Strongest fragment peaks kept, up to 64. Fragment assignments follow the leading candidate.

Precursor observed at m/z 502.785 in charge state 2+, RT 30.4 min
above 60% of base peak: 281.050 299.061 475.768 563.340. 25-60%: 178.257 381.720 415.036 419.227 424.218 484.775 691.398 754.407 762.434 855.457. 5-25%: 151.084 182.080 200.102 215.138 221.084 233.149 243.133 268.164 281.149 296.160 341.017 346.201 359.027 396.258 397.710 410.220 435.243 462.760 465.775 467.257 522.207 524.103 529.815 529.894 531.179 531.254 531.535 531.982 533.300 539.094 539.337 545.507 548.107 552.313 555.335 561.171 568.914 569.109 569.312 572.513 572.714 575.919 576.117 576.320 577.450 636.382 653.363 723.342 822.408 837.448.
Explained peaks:
y2	233.149
y4	435.243
y5	563.340
y6	691.398
y6++	346.201
y7	762.434
y7++	381.720
b2	243.133
b3-H2O	296.160
b4-H2O	424.218
b5-H2O	552.313
b6-H2O	653.363
b7-H2O	754.407
b8-H2O	855.457
a2	215.138
Candidate peptides:
* ELAQKTTTL, high
Modifications: none
Elemental formula: C43H77N11O16
Monoisotopic mass: 1003.5550 Da
Explained intensity: 31%
Bonds covered: 5 of 8
From protein: Kinesin heavy chain isoform 5C (KIF5C, O60282)
Taxon: Homo sapiens
Precursor neutral mass: 1003.555 Da

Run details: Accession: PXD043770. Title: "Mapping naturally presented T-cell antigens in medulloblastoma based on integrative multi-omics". Sample origin: Homo sapiens. The sample: material: brain tumor tissue; clinical group: medulloblastoma; extract: HLA class I immunoprecipitation (W6/32). No protease step here; the peptides were measured undigested. The mass spectrometer used was Orbitrap Fusion Lumos, with CID as the fragmentation method.